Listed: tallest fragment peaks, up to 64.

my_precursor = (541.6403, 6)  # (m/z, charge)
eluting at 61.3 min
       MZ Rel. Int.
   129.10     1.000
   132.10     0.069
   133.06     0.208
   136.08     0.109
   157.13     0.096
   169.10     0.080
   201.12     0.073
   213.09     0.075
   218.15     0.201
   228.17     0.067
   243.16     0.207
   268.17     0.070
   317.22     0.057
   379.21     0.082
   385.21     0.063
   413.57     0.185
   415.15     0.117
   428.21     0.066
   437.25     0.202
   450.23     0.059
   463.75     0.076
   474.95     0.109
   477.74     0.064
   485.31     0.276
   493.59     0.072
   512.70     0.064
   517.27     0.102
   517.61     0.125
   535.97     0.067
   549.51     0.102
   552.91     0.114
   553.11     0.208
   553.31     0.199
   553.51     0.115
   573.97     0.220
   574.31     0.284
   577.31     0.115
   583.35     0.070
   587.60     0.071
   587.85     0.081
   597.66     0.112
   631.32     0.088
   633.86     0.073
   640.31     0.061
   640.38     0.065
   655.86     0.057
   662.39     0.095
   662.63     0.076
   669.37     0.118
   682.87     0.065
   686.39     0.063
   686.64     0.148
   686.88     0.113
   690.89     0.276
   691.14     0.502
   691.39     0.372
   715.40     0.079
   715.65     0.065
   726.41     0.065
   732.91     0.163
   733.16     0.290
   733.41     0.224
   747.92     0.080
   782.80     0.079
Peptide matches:
1. DQARRNNVKALALAEKRGIKLPDSDPAVKA, 90%
Theoretical neutral mass: 3243.8164 Da; Mass error: -5.6 ppm; Cleavages seen: 10 of 29; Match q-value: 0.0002; Protein: 60S ribosomal protein L4 (LOC113508986, A0A7E5X5U8); Location: 345-374; Protein's organism: Trichoplusia ni
Peak labels: 201.12 -> y2-NH3, 218.15 -> y2, 243.16 -> y5++, 317.22 -> y3, 385.21 -> b10+++, 428.21 -> b7++, 450.23 -> y9++, 477.74 -> b8++, 485.31 -> y5, 577.31 -> b10++, 633.86 -> b11++, 655.86 -> y13++, 669.37 -> b12++, 782.80 -> b21+++

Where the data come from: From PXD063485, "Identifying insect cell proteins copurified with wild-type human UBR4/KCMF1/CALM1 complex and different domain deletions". Sample origin: Trichoplusia ni. Sample conditions: strain: High Five cells; material: purified recombinant human UBR4/KCMF1/CALM1 complex with copurified insect proteins; extract: HisTrap affinity and size-exclusion purification. Digest: Asp-N. The instrument in this experiment was Orbitrap Exploris 480; ions were fragmented by HCD.